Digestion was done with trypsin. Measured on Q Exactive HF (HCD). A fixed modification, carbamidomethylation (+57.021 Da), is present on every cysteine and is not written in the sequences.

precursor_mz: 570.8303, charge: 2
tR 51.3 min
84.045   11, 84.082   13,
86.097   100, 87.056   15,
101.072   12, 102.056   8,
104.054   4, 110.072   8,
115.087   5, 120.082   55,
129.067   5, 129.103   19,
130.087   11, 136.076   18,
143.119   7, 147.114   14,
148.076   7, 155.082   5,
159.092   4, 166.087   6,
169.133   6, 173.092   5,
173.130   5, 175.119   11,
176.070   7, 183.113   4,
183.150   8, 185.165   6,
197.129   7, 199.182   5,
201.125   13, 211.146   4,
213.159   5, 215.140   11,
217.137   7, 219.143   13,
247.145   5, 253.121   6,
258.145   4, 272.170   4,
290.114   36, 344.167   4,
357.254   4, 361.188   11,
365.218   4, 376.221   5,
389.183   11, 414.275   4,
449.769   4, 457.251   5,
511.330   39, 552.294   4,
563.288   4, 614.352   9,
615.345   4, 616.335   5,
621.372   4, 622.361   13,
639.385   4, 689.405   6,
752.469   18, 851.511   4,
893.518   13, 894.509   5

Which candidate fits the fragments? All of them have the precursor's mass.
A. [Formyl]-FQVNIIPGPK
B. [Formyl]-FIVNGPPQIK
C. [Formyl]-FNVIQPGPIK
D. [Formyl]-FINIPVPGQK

C fits best.

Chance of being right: 90%
Assignments: immonium Q-NH3 at 84.045 | immonium K-NH3 at 84.082 | immonium L/I at 86.097 | immonium N at 87.056 | immonium Q at 101.072 | immonium F at 120.082 | y1-H2O at 129.103 | y1-NH3 at 130.087 | y1 at 147.114 | a1 at 148.076 | int PG at 155.082 | b1 at 176.070 | int PI-CO at 183.150 | int VI-CO at 185.165 | int PI at 211.146 | int VI at 213.159 | b2 at 290.114 | y3 at 357.254 | a3 at 361.188 | int PGPI at 365.218 | b3 at 389.183 | y4 at 414.275 | y5 at 511.330 | y6-NH3 at 622.361 | y6 at 639.385 | y7 at 752.469